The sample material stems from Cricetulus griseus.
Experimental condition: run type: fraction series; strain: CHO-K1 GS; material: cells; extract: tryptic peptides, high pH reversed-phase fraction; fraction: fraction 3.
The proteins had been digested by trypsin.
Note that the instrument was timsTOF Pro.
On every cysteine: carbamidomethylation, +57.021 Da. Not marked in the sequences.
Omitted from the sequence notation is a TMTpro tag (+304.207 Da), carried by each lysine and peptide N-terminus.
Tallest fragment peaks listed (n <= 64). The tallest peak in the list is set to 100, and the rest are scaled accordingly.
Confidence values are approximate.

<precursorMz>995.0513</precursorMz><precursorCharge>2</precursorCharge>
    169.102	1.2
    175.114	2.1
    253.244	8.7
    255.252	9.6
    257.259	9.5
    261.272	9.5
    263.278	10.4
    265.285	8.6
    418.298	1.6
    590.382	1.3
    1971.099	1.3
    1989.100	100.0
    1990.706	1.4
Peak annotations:
418.298,b1
590.382,b3
1989.100,precursor
Peptide call: LATPELLEMAQALER
Assignment confidence: toss-up
Measured neutral mass: 1988.088 Da